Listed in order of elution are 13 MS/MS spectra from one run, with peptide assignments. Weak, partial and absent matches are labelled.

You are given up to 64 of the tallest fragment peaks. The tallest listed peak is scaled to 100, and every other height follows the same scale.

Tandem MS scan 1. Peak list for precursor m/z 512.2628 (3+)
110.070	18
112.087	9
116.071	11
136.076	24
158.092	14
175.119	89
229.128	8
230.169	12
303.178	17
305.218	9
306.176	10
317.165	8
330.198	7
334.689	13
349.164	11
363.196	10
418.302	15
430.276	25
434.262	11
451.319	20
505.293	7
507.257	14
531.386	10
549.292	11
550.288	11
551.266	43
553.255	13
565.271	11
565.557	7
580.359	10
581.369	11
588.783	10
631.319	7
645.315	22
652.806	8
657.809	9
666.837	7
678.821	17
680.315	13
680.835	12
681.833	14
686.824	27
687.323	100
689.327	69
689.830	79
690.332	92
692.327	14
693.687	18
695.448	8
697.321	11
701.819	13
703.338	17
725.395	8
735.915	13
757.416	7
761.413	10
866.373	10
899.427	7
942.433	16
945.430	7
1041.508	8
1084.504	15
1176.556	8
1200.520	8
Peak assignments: 175.12 -> y1 +R; 430.28 -> y4 +ALA; 551.27 -> y10^2+; 434.26 -> b1 +[+304.2071]-E; 505.29 -> b2 +A; 1176.56 -> b8; 158.09 -> y1-NH3; 229.13 -> y2-NH3; 692.33 -> y6-NH3; 942.43 -> y8-NH3; 1084.50 -> y10-NH3; 112.09 -> imm. R-NH3; 136.08 -> imm. Y
Suggested sequence: [+304.2071]-EAASYQEALAR and a sodium ion in place of a proton (+21.982 Da), position not fixed by the fragments
Match probability: 0.90
Organism: Homo sapiens
Neutral mass: 1533.767 Da

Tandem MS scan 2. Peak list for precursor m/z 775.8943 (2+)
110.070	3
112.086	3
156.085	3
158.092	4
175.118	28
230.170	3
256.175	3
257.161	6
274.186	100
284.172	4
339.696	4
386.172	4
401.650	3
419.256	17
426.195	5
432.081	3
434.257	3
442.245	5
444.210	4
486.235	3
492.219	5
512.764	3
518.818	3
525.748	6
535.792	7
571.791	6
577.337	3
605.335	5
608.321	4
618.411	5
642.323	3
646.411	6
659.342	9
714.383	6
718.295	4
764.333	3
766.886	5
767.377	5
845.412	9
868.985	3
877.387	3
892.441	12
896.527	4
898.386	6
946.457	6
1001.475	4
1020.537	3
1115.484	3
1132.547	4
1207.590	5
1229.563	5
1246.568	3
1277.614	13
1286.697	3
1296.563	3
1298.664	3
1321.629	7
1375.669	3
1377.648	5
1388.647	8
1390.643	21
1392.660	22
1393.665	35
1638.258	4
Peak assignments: 175.12 -> y1 +R; 274.19 -> y2 +V; 659.34 -> y6; 845.41 -> y8 +GE; 946.46 -> y9 +T; 1132.55 -> y10 +W; 419.26 -> b1 +[+304.2071]-N; 605.34 -> b2 +W; 892.44 -> b5 +TGE; 1277.61 -> b9; 158.09 -> y1-NH3; 256.18 -> y2-H2O; 257.16 -> y2-NH3; 486.24 -> y4-NH3; 642.32 -> y6-NH3; 577.34 -> a2; 766.89 -> p-H2O^2+; 767.38 -> p-NH3^2+; 112.09 -> imm. R-NH3
Suggested sequence: [+304.2071]-NWTGEGVNDVR
Match probability: 0.99
Organism: Homo sapiens
Neutral mass: 1549.774 Da

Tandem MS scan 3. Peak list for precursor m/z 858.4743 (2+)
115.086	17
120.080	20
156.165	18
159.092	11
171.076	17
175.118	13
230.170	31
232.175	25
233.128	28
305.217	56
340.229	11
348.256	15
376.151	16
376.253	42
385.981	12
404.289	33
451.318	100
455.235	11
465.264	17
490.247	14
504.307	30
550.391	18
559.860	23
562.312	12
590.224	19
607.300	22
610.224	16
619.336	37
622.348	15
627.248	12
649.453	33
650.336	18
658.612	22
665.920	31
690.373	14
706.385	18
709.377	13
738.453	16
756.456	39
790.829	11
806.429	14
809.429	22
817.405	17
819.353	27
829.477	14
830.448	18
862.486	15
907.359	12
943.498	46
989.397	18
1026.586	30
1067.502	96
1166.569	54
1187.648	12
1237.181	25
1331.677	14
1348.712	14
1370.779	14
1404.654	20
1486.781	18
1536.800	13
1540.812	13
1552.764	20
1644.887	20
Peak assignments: 451.32 -> y1 +K[+304.2071]; 550.39 -> y2 +V; 649.45 -> y3 +V; 1026.59 -> y6 +FDD; 376.25 -> b1 +[+304.2071]-A; 504.31 -> b2 +Q; 619.34 -> b3 +D; 690.37 -> b4 +A; 1067.50 -> b7 +FDD; 1166.57 -> b8 +V; 862.49 -> y5-NH3; 348.26 -> a1; 120.08 -> imm. F; 305.22 -> intact tag
Suggested sequence: [+304.2071]-AQDAFDDVVK[+304.2071]
Match probability: 0.99
Organism: Homo sapiens
Neutral mass: 1714.934 Da

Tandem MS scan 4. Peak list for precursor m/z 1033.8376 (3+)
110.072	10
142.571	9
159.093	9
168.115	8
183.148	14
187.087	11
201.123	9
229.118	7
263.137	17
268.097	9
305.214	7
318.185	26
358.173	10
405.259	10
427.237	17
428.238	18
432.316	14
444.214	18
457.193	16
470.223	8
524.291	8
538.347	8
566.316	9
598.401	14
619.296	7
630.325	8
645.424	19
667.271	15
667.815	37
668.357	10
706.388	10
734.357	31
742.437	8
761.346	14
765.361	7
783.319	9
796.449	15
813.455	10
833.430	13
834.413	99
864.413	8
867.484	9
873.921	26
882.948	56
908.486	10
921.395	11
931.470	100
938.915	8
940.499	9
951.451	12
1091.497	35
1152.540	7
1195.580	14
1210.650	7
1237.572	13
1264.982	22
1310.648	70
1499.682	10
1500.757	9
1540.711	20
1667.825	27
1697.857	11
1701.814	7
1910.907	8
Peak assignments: 538.35 -> y2 +SK[+304.2071]; 940.50 -> y6; 1310.65 -> y9 +PC[+57.0215]I; 1667.83 -> y12 +PPY; 834.41 -> y12^2+; 882.95 -> y13^2+ +P; 931.47 -> y14^2+ +P; 1237.57 -> b8; 619.30 -> b8^2+; 667.82 -> b9^2+ +P; 318.19 -> y3-H2O^2+; 1195.58 -> y8-H2O; 873.92 -> y13-H2O^2+; 1091.50 -> b7-NH3; 566.32 -> a3; 358.17 -> int(PPY); 159.09 -> imm. W; 305.21 -> intact tag
Suggested sequence: [+304.2071]-DSSGN[+0.9840]WREPPPPYPC[+57.0215]IETGDSK[+304.2071] at M+1
Match probability: 0.30
Neutral mass: 3098.491 Da (M+1 peak)

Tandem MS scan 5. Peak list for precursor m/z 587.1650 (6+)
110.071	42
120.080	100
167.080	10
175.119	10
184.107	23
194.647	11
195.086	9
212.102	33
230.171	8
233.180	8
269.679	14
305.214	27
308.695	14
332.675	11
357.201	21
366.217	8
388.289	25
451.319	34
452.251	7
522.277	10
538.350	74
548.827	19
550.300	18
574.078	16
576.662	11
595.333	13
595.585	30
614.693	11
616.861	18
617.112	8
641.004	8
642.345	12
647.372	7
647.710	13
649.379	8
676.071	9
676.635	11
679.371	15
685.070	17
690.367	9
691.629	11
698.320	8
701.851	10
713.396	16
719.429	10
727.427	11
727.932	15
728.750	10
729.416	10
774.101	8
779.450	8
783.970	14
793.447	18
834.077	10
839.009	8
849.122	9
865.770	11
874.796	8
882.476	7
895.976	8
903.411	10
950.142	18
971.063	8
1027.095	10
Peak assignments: 451.32 -> y1 +K[+304.2071]; 538.35 -> y2 +S; 269.68 -> y2^2+; 550.30 -> b2 +[+304.2071]-MN; 548.83 -> b4^2+ +NK[+304.2071]; 727.43 -> b7^2+ +PLF; 783.97 -> b8^2+ +L; 647.37 -> b11^3+ +HHV; 1027.10 -> b12^2+ +I; 685.07 -> b12^3+; 728.75 -> b13^3+ +M; 793.45 -> b15^3+ +HG; 649.38 -> y3-H2O; 110.07 -> imm. H; 120.08 -> imm. F; 305.21 -> intact tag; 647.71 -> b11^3+ 13C; 727.93 -> b7^2+ 13C
Suggested sequence: [+304.2071]-MNNK[+304.2071]PLFLHHVIMHGIPNFESK[+304.2071] at M+2
Match probability: 0.85
Organism: Homo sapiens
Neutral mass: 3516.946 Da (M+2 peak)

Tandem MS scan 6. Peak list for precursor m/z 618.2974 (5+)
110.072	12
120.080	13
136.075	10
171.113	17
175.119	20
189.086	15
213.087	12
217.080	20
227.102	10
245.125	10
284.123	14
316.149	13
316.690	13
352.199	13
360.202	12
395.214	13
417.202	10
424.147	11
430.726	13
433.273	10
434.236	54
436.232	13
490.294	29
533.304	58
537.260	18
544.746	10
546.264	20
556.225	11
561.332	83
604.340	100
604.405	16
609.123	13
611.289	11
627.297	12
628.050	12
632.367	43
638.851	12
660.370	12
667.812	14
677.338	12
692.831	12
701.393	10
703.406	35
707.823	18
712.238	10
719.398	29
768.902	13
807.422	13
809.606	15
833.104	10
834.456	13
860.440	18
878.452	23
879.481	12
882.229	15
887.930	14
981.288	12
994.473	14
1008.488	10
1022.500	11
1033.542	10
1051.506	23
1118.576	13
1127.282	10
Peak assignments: 175.12 -> y1 +R; 434.24 -> y4 +ATS; 533.30 -> y5 +V; 604.34 -> y6 +A; 703.41 -> y7 +V; 834.46 -> y8 +M; 994.47 -> y9 +C[+57.0215]; 1051.51 -> y10 +G; 667.81 -> y13^2+ +GPE; 433.27 -> b2 +[+304.2071]-GA; 490.29 -> b3 +G; 561.33 -> b4 +A; 632.37 -> b5 +A; 719.40 -> b6 +S; 1022.50 -> b9 +STD; 245.13 -> y2-NH3; 701.39 -> b6-H2O; 171.11 -> int(VA); 189.09 -> int(ST); 217.08 -> int(TD); 227.10 -> int(PE); 284.12 -> int(GPE); 316.15 -> int(DSL)
Suggested sequence: [+304.2071]-GAGAASSTDSLDTLSNGPEGC[+57.0215]MVAVATSR at M+1
Match probability: 0.80
Could also be: [+304.2071]-GAGAASSTDSLDTLSN[+0.9840]GPEGC[+57.0215]MVAVATSR - 0.20
A deamidated peptide is hard to tell from a heavier isotope of the unmodified one.
Organism: Homo sapiens
Neutral mass: 3086.451 Da (M+1 peak)

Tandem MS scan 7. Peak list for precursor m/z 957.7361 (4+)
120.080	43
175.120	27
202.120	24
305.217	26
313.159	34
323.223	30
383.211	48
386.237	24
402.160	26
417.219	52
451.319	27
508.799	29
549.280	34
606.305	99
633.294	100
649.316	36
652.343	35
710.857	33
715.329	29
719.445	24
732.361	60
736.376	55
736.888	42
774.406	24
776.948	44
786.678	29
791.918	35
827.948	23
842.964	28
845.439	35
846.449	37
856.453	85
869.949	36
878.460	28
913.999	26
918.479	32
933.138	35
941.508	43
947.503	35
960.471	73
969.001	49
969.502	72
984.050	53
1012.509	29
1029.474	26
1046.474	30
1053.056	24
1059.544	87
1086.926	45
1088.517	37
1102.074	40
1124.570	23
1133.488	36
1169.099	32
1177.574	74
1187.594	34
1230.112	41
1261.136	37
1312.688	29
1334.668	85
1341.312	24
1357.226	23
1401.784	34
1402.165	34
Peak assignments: 175.12 -> y1 +R; 417.22 -> y4 +NAG; 633.29 -> y6 +SE; 732.36 -> y7 +V; 960.47 -> y9 +DL; 1059.54 -> y10 +V; 1187.59 -> y11 +Q; 1334.67 -> y12 +F; 549.28 -> b2 +[+304.2071]-DE; 606.31 -> b3 +G; 774.41 -> b5 +PA; 845.44 -> b6 +A; 1088.52 -> b9 +AGD; 736.38 -> b13^2+; 869.95 -> b16^2+ +PLG; 918.48 -> b17^2+ +P; 969.00 -> b18^2+ +T; 1169.10 -> b22^2+; 715.33 -> y7-NH3; 736.89 -> y13-H2O^2+; 402.16 -> int(SENA); 120.08 -> imm. F; 846.45 -> b6 13C; 969.50 -> b18^2+ 13C
Suggested sequence: [+304.2071]-DEGPAAAGDGLGRPLGPTPSQ[+0.9840]SRFQVDLVSENAGR at M+1
Match probability: 0.70
Could also be: [+304.2071]-DEGPAAAGDGLGRPLGPTPSQSRFQVDLVSENAGR at M+2 - 0.10; [+304.2071]-DEGPAAAGDGLGRPLGPTPSQSRFQ[+0.9840]VDLVSENAGR at M+1 - 0.05
A deamidated peptide is hard to tell from a heavier isotope of the unmodified one.
Organism: Homo sapiens
Neutral mass: 3826.915 Da (M+1 peak)

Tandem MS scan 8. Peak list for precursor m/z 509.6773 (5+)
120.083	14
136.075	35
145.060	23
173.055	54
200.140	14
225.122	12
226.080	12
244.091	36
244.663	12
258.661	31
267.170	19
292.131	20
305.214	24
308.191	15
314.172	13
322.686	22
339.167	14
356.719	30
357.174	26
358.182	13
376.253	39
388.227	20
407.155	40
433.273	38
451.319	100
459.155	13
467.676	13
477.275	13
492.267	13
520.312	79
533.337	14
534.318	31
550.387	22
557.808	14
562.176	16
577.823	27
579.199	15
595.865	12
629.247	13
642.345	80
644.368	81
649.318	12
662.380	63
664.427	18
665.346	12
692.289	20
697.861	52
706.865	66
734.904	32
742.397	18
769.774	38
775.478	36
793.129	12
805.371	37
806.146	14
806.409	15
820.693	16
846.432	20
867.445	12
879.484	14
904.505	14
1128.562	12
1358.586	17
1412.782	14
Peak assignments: 451.32 -> y1 +K[+304.2071]; 520.31 -> y6^2+; 577.82 -> y7^2+ +D; 642.35 -> y8^2+ +E; 706.87 -> y9^2+ +E; 376.25 -> b1 +[+304.2071]-A; 433.27 -> b2 +G; 534.32 -> b3 +T; 662.38 -> b4 +Q; 904.51 -> b6 +IE; 697.86 -> y9-H2O^2+; 644.37 -> b4-H2O; 145.06 -> int(DG-CO); 173.06 -> int(DG); 226.08 -> int(EN-H2O); 244.09 -> int(EN); 339.17 -> int(IEN-H2O); 357.17 -> int(IEN); 120.08 -> imm. F; 305.21 -> intact tag
Suggested sequence: [+304.2071]-AGTQIENIEEDFRDGLK[+304.2071] at M+1
Match probability: 0.99
Organism: Homo sapiens
Neutral mass: 2543.350 Da (M+1 peak)

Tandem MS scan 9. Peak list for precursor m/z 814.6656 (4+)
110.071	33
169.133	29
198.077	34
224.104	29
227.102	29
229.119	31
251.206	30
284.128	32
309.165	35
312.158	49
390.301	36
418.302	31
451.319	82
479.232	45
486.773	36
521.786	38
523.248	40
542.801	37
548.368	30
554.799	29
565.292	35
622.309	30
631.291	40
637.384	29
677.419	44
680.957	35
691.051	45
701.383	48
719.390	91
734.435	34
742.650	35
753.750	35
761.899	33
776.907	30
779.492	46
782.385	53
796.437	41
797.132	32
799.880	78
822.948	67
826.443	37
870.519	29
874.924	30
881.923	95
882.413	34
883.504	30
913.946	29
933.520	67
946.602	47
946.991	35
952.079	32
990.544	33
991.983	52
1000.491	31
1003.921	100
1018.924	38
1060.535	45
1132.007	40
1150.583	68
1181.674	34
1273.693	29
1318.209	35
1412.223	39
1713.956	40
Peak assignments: 451.32 -> y1 +K[+304.2071]; 637.38 -> y3 +DA; 734.44 -> y4 +P; 523.25 -> y6^2+ +E[+21.9819]C[+57.0215]; 799.88 -> y11^2+; 913.95 -> y13^2+ +EV; 991.98 -> y15^2+ +GV; 418.30 -> b1 +[+304.2071]-L; 719.39 -> b4 +EGD; 933.52 -> b6 +LT; 990.54 -> b7 +G; 1273.69 -> b10 +PSV; 701.38 -> b4-H2O; 390.30 -> a1
Suggested sequence: [+304.2071]-LEGDLTGPSVGVEVPDVELEC[+57.0215]PDAK[+304.2071] plus a sodium ion in place of a proton (+21.982 Da), site not determined
Match probability: 0.40
Neutral mass: 3254.633 Da

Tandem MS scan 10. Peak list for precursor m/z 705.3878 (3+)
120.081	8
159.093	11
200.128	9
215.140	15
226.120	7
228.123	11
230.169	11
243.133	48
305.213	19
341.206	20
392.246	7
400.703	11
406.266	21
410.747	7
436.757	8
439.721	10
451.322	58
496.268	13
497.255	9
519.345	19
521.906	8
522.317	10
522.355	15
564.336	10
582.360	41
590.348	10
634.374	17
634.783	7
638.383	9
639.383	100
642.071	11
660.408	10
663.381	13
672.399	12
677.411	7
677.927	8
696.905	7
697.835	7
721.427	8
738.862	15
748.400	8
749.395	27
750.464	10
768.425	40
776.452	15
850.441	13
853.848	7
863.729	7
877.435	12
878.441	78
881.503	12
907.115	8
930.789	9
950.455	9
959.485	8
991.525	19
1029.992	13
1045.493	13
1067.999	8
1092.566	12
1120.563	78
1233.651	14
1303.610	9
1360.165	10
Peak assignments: 451.32 -> y1 +K[+304.2071]; 582.36 -> y2 +M; 639.38 -> y3 +G; 768.43 -> y4 +E; 881.50 -> y5 +I; 406.27 -> b1 +[+304.2071]-T; 519.35 -> b2 +L; 634.37 -> b3 +N[+0.9840]; 749.40 -> b4 +D; 878.44 -> b5 +E; 991.53 -> b6 +L; 1120.56 -> b7 +E; 1233.65 -> b8 +I; 850.44 -> a5; 1092.57 -> a7; 215.14 -> int(EL-CO); 243.13 -> int(EL); 305.21 -> intact tag
Suggested sequence: [+304.2071]-TLN[+0.9840]DELEIIEGMK[+304.2071]
Match probability: 0.99
Organism: Homo sapiens
Neutral mass: 2113.142 Da

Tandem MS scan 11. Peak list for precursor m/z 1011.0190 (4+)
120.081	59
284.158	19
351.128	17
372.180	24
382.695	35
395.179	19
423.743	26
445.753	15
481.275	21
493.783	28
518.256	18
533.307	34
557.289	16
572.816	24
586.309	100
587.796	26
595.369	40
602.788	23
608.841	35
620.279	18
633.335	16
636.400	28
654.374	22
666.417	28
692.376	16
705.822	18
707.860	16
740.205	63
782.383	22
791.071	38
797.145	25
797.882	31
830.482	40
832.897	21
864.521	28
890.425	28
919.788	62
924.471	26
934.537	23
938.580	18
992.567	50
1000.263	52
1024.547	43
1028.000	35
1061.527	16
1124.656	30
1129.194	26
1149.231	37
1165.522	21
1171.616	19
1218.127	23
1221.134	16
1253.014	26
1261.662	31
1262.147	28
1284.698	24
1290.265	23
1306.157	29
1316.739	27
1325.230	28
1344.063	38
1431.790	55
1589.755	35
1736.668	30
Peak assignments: 595.37 -> y3 +GSK[+304.2071]; 666.42 -> y4 +A; 1589.76 -> y11; 1218.13 -> y16^2+; 1261.66 -> y17^2+ +S; 654.37 -> b3 +[+304.2071]-VSY; 864.52 -> b5 +PL; 1024.55 -> b6 +C[+57.0215]; 1171.62 -> b7 +F; 1284.70 -> b8 +I; 1431.79 -> b9 +F; 120.08 -> imm. F
Suggested sequence: [+304.2071]-VSYPLC[+57.0215]FIFSSPVGC[+57.0215]K[+304.2071]PEQQMM[+15.9949]YAGSK[+304.2071] at M+1
Match probability: 0.50
Could also be: [+304.2071]-VSYPLC[+57.0215]FIFSSPVGC[+57.0215]K[+304.2071]PEQQM[+15.9949]MYAGSK[+304.2071] at M+1 - 0.30
The doubt is over which residue is modified.
Neutral mass: 4040.047 Da (M+1 peak)

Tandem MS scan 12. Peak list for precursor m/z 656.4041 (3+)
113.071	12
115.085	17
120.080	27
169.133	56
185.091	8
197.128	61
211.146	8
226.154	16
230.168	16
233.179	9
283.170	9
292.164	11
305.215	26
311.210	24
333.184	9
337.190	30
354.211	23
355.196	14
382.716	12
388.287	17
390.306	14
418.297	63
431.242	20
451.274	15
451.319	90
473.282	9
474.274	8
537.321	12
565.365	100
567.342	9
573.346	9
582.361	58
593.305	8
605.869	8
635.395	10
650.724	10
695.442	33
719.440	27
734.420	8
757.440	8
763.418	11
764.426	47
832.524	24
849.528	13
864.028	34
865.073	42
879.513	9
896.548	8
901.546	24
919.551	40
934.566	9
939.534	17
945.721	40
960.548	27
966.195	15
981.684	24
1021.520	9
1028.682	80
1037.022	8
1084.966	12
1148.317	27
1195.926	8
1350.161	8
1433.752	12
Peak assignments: 451.32 -> y1 +K[+304.2071]; 582.36 -> y2 +M; 695.44 -> y3 +I; 418.30 -> b1 +[+304.2071]-I; 565.37 -> b2 +F; 719.44 -> b4 +PG; 832.52 -> b5 +L; 919.55 -> b6 +S; 283.17 -> y2-NH3^2+; 901.55 -> b6-H2O; 390.31 -> a1; 355.20 -> int(PGLS); 120.08 -> imm. F; 305.22 -> intact tag
Suggested sequence: [+304.2071]-IFPGLSPVRIMK[+304.2071] at M+1
Match probability: 0.90
Organism: Homo sapiens
Neutral mass: 1966.190 Da (M+1 peak)

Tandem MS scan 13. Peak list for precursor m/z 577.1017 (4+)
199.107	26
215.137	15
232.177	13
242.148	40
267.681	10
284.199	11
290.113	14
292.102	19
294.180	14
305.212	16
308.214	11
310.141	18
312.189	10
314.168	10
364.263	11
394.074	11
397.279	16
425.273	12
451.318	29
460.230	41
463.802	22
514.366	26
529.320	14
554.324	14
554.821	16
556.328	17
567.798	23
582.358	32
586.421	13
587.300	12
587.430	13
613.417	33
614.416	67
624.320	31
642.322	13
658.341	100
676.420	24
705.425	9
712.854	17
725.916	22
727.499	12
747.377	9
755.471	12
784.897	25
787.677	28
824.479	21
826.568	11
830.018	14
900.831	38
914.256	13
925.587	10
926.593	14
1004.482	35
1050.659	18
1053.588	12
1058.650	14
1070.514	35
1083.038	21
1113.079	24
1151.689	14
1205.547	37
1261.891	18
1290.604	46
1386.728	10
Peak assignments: 451.32 -> y1 +K[+304.2071]; 582.36 -> y2 +M; 824.48 -> y4 +EL; 1050.66 -> y6 +LI; 1151.69 -> y7 +T; 725.92 -> y10^2+ +AMP; 614.42 -> b3 +[+304.2071]-PLV; 727.50 -> b4 +I; 926.59 -> b6 +QA; 586.42 -> a3; 305.21 -> intact tag
Suggested sequence: [+304.2071]-PLVIQAMPTLIELMK[+304.2071]
Match probability: 0.99
Organism: Homo sapiens
Neutral mass: 2304.378 Da

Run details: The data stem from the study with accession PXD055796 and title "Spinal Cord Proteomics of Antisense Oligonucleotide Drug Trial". The sample derives from Homo sapiens. Conditions of this sample: run type: fraction series; material: spinal cord tissue; extract: high-pH reversed-phase peptide fraction; fraction: 56. The proteins had been digested by trypsin. Instrument and fragmentation method: Orbitrap Astral, HCD.